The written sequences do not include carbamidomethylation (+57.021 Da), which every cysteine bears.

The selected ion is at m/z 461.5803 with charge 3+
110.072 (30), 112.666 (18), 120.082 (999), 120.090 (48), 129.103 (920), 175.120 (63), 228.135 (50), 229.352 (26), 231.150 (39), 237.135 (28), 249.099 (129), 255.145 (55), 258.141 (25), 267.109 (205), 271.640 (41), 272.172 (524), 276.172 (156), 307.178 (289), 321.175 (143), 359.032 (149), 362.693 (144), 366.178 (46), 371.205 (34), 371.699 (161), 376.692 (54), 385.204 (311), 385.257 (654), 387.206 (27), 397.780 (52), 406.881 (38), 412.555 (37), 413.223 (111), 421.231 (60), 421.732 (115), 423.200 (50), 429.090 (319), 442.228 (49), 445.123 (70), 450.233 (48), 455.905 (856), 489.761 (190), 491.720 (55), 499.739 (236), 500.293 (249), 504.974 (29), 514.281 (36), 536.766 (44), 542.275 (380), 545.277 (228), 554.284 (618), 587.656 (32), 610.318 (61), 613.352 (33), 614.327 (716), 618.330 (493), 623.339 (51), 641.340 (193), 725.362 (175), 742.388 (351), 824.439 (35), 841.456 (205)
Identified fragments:
175.120 → y1
272.172 → y2
385.257 → y3
614.327 → y5
742.388 → y6
371.699 → y6^2+
841.456 → y7
421.231 → y7^2+
489.761 → y8^2+
554.284 → y9^2+
618.330 → y10^2+
412.555 → y10^3+
276.172 → b2
542.275 → b4
271.640 → b4^2+
641.340 → b5
321.175 → b5^2+
385.204 → b6^2+
442.228 → b7^2+
499.739 → b8^2+
255.145 → y2-NH3
725.362 → y6-NH3
545.277 → y9-H2O^2+
387.206 → b3-H2O
376.692 → b6-NH3^2+
514.281 → a4
613.352 → a5
455.905 → precursor-NH3^3+
228.135 → internal VQ
237.135 → internal HV
249.099 → internal EH-H2O
267.109 → internal EH
366.178 → internal EHV
110.072 → H immonium
120.082 → F immonium
Call: FKEHVQNN(deam)LPR
Estimated probability: 99%
Mods: deamidation on N8 | Calculated monoisotopic mass: 1381.7102 Da | Error: +6.4 ppm | Share of listed intensity explained: 74% | Bonds covered: 10 of 10 | From protein: Pre-mRNA-processing factor 39 (PRPF39, Q86UA1) | Taxon: Homo sapiens | Neutral mass: 1381.719 Da | Stretches of unproven order: none

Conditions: Sample origin: Homo sapiens. Proteins were cut into peptides with trypsin. Tandem mass spectra were obtained by HCD.